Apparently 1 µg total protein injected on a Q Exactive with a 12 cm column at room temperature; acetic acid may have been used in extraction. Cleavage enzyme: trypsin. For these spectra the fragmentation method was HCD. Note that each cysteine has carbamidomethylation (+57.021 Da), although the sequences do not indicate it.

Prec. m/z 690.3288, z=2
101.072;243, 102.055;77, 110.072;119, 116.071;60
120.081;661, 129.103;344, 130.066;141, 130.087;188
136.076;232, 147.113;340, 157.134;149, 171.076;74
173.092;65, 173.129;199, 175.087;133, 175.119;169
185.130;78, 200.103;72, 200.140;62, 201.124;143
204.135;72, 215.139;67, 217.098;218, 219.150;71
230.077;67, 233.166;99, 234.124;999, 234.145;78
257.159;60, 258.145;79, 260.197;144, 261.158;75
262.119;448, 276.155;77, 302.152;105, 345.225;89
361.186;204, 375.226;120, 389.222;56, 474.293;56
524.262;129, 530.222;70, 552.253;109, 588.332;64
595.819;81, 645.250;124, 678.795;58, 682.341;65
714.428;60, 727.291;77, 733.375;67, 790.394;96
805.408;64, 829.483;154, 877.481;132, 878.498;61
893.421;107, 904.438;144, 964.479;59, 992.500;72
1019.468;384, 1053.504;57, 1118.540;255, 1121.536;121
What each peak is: immonium E 102.055 | immonium F 120.081 | y1-H2O 129.103 | y1-NH3 130.087 | y1 147.113 | internal DN 230.077 | a2 234.124 | y2-H2O 258.145 | b2 262.119 | y2 276.155 | b3 361.186 | y3 375.226 | y4 474.293 | y5 588.332 | y7 790.394 | y8 904.438 | y9 1019.468 | y10 1118.540
Ranking:
- NFVDNSDNVVEK	secure, 99%
Formula: C58H90N16O23; Calculated mass: 1378.6365 Da; Precursor error: +4.8 ppm